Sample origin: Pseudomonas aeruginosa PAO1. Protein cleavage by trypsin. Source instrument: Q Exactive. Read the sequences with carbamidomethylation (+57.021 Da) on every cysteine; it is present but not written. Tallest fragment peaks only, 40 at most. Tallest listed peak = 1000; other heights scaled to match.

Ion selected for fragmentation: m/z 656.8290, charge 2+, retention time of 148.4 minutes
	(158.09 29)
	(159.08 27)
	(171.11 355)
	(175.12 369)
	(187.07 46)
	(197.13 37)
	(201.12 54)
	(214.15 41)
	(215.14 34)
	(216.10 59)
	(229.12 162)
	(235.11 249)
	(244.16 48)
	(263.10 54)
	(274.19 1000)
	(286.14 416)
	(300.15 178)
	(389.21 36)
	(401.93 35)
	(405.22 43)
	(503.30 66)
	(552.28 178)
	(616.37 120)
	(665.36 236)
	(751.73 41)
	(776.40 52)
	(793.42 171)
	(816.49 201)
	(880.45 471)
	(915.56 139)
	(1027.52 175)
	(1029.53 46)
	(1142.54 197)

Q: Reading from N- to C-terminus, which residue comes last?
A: Arginine [R].

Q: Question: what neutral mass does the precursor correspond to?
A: Neutral mass: 1311.643 Da; formula: (m/z − 1.00728) × 2.

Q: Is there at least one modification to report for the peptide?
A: No, there is none to report.

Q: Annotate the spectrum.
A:
ion	m/z
y1	175.12
y2	274.19
y3	389.21
y4	552.28
y5	665.36
y6	793.42
y7	880.45
y8	1027.52
y9	1142.54
b2	171.11
b3	286.14
y1-NH3	158.09
y6-NH3	776.40
internal LD-CO	201.12
internal SQ	216.10
internal LD	229.12
internal FS	235.11
internal DF	263.10

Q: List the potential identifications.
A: GLDFSQIYDVR (99%)